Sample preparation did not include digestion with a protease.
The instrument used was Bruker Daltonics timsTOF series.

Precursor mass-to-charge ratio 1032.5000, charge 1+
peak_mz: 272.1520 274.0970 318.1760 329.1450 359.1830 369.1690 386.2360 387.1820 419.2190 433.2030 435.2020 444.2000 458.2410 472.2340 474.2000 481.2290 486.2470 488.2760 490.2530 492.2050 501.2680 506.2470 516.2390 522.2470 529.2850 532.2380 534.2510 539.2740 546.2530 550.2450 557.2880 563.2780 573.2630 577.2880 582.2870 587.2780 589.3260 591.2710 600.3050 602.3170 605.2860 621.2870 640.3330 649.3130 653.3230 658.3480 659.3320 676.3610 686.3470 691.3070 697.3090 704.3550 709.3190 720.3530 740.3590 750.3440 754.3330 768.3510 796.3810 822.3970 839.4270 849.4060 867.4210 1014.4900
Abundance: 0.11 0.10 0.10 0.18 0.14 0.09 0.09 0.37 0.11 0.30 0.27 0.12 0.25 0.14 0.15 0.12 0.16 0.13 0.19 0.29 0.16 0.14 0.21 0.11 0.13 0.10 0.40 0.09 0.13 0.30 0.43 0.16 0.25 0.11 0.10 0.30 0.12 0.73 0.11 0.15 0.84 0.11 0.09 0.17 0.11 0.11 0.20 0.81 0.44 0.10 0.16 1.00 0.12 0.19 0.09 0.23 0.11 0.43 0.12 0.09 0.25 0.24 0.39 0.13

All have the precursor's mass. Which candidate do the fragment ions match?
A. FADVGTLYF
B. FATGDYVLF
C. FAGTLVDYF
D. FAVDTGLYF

Choice D, FAVDTGLYF.

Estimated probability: 99%
Assignments:
274.0970,int. DTG
318.1760,b3+
329.1450,y2+
387.1820,int. AVDT
433.2030,b4+
516.2390,b5-H2O+
534.2510,b5+
563.2780,a6+
573.2630,b6-H2O+
582.2870,y5-H2O+
591.2710,b6+
600.3050,y5+
676.3610,a7+
686.3470,b7-H2O+
697.3090,y6-H2O+
704.3550,b7+
796.3810,y7-H2O+
839.4270,a8+
849.4060,b8-H2O+
867.4210,b8+
1014.4900,prec-H2O+